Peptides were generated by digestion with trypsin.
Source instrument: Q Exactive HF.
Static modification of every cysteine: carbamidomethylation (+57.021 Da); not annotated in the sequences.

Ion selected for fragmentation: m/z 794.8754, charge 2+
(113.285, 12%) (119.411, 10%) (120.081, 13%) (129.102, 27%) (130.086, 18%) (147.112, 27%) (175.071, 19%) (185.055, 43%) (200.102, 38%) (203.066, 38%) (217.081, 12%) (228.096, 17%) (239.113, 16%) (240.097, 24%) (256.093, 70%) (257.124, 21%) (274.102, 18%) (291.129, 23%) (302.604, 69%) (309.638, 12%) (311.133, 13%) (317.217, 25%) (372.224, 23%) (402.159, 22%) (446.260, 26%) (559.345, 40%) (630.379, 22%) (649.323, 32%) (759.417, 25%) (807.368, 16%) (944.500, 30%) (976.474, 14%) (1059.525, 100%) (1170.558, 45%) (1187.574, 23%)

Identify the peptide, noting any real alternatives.
1) DSAQQDGQEALEGLK (99%)

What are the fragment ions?
1059.525 = y10; 256.093 = b3-H2O; 1170.558 = y11-NH3; 185.055 = b2-H2O; 559.345 = y5; 200.102 = internal AQ; 203.066 = b2; 649.323 = y12-H2O(2+); 944.500 = y9; 147.112 = y1; 129.102 = y1-H2O; 446.260 = y4; 317.217 = y3; 759.417 = y7; 1187.574 = y11; 630.379 = y6; 402.159 = b4; 257.124 = internal QQ; 175.071 = a2; 274.102 = b3; 130.086 = y1-NH3

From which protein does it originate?
Uncharacterized protein (ASPBRDRAFT_119451, A0A1L9USW0), residues 119 to 133.

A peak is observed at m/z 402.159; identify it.
The ion at m/z 402.159 is b4, corresponding to the first 4 residues (DSAQ), charge 1+.

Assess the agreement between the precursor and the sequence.
-0.9 ppm, based on a calculated m/z of 794.8761.